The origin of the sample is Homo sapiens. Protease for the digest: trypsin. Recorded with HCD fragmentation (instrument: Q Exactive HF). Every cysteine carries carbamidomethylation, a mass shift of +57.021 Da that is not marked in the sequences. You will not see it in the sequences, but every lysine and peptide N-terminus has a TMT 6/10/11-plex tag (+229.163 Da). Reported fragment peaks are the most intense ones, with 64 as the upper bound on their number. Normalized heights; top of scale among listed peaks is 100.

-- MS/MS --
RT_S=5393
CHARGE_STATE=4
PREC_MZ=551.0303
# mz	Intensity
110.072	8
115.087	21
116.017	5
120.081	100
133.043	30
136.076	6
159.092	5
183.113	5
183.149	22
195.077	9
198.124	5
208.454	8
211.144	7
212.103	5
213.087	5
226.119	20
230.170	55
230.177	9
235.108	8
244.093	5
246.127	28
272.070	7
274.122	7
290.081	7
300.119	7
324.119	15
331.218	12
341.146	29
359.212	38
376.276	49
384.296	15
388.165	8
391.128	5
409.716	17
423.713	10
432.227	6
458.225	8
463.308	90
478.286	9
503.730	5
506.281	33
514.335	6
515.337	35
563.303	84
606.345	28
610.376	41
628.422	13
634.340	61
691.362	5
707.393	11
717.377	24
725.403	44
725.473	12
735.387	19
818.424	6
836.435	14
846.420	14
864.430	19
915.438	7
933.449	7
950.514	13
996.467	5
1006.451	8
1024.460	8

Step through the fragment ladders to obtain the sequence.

For the precursor at m/z 551.0303 in charge state 4+, the neutral mass is 2200.092 Da.

We read the y series from the C-terminus, starting from water plus a proton (19.018):
y1 376.276: +357.258 = K(+229.16)
y2 463.308: +87.032 = S
y3 610.376: +147.068 = F
y4 725.403: +115.027 = D
y6 950.514: +225.111 = a mass that would fit P + Q
Spacing between the final y ion and MH+: 1250.59 = a stretch of undetermined residues

Take a proton (1.007) as the start and read the b series from the N-terminus:
b1 359.212: +358.205 = E with the terminal +229.16
b2 506.281: +147.069 = F
b3 563.303: +57.022 = G
b4 634.340: +71.037 = A
b5 735.387: +101.047 = T
b6 864.430: +129.043 = E
b7 1024.460: +160.030 = C(+57.02)

Given the precursor mass, the b ion at 1024.460 and the y ion at 950.514 break bonds that are 227.13 apart: a mass that would fit A + R, or L/I + N, or Q + V

Combined: EFGATEC[227.13 Da][225.111 Da]DFSK. These steps give only the mass of each gap.

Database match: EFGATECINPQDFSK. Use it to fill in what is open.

The gap of 227.13 is IN, calculated 227.127.
The gap of 225.111 is PQ, calculated 225.111.
Whole peptide: calculated 2200.088 Da, measured 2200.092.

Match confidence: very strong, 99%
Fragment annotation:
376.276: y1
463.308: y2
610.376: y3
725.403: y4
950.514: y6
359.212: b1
506.281: b2
563.303: b3
634.340: b4
735.387: b5
864.430: b6
1024.460: b7
707.393: y4-H2O
836.435: y5-NH3
717.377: b5-H2O
846.420: b6-H2O
1006.451: b7-H2O
331.218: a1
478.286: a2
606.345: a4
996.467: a7
198.124: internal PQ-CO
212.103: internal NP
226.119: internal PQ
235.108: internal FS
244.093: internal QD
246.127: internal CI-CO
272.070: internal EC-H2O
274.122: internal CI
290.081: internal EC
341.146: internal PQD
388.165: internal CIN
391.128: internal TEC
120.081: immonium F
133.043: immonium C(cam)
230.170: tag ion